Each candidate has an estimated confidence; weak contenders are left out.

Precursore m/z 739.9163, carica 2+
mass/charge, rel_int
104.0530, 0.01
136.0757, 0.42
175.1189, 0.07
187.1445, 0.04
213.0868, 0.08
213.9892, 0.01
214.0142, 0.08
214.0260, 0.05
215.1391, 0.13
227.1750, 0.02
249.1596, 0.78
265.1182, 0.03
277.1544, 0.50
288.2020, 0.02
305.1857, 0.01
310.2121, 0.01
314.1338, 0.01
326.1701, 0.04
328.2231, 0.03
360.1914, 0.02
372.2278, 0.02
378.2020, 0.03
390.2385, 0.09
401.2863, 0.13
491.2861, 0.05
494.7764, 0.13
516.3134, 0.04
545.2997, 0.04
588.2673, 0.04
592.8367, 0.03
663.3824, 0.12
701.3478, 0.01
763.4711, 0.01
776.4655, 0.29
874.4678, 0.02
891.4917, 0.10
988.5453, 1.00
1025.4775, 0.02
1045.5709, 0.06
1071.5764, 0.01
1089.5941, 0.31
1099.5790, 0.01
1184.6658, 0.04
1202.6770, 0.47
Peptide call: YILTPDIFDILR, probability 0.98
PTMs: none
Calculated mass: 1477.8181 Da
Backbone bonds with an ion: 10 of 11
Observed mass: 1477.818 Da
Stretches of unproven order: Y1-I2
Fragment matches: 175.12 y1 +R; 288.20 y2 +L; 401.29 y3 +I; 516.31 y4 +D; 663.38 y5 +F; 776.47 y6 +I; 891.49 y7 +D; 988.55 y8 +P; 494.78 y8++; 1089.59 y9 +T; 545.30 y9++; 1202.68 y10 +L; 277.15 b2 +YI; 390.24 b3 +L; 491.29 b4 +T; 874.47 y7-NH3; 1071.58 y9-H2O; 1184.67 y10-H2O; 592.84 y10-H2O++; 372.23 b3-H2O; 249.16 a2; 187.14 internal LT-CO; 213.09 internal PD; 215.14 internal LT; 227.18 internal IL; 310.21 internal ILT-H2O; 314.13 internal TPD; 326.17 internal PDI; 328.22 internal ILT; 588.27 internal PDIFD; 701.35 internal PDIFDI; 136.08 immonium Y

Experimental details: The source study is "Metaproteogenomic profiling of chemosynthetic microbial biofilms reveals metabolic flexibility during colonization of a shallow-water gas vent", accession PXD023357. Recorded for this sample: organism: microbial mat metagenome (Epsilon- and Gammaproteobacteria); material: filamentous microbial biofilm; setting: shallow-water marine gas vent, about 3 m depth; extract: total protein, Laemmli buffer and urea, in-gel trypsin digest; method: label-free nanoLC-MS/MS, C18, Q Exactive HF, data-dependent acquisition. Protein cleavage by trypsin.